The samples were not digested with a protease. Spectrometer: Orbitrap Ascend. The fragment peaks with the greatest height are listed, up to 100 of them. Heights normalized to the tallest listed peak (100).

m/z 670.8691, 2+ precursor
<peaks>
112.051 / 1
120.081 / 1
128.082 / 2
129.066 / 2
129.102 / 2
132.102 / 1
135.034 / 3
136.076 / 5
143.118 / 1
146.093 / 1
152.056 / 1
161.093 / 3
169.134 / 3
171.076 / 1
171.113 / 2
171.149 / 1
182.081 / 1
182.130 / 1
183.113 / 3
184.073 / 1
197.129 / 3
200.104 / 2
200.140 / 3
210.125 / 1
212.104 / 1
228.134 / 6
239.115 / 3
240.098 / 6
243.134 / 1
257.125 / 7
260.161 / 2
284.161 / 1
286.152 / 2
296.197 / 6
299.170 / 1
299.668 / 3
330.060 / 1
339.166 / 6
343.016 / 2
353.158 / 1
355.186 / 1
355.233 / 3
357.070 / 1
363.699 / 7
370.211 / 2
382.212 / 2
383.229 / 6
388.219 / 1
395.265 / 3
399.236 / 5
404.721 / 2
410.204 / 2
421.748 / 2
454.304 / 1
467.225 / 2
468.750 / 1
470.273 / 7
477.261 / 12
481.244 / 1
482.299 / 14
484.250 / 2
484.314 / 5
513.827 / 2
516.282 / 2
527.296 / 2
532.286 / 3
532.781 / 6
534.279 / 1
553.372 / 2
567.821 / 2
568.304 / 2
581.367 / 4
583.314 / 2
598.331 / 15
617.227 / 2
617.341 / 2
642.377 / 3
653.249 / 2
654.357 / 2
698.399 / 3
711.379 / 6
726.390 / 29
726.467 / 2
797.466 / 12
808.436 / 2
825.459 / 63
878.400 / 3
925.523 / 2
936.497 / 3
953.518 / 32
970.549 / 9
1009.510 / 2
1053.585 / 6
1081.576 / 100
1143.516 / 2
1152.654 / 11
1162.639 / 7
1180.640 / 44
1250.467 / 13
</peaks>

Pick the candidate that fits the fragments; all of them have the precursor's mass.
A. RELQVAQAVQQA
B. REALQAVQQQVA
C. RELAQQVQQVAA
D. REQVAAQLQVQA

Candidate C. Totals of matched b and y ions: 5 for A, 3 for B, 15 for C and 1 for D.

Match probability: 99%
Annotation: 143.12 internal-VA-CO, 161.09 y2, 171.11 internal-VA, 200.10 internal-AQ, 200.14 internal-QV-CO, 228.13 internal-QV, 243.13 internal-EL, 257.13 internal-QQ, 260.16 y3, 286.15 b2, 299.17 internal-QVA, 355.19 b6-NH3^2+, 363.70 b6^2+, 370.21 y4-H2O, 382.21 b3-NH3, 388.22 y4, 399.24 b3, 404.72 b7-NH3^2+, 468.75 b8-NH3^2+, 470.27 b4, 477.26 b8^2+, 484.25 internal-QQVQ, 516.28 y5, 532.29 b9-H2O^2+, 532.78 b9-NH3^2+, 598.33 b5, 617.34 b11-H2O^2+, 698.40 a6, 726.39 b6, 797.47 a7, 808.44 b7-NH3, 825.46 b7, 925.52 a8, 936.50 b8-NH3, 953.52 b8, 1053.59 a9, 1081.58 b9, 1152.65 a10, 1162.64 b10-H2O, 1180.64 b10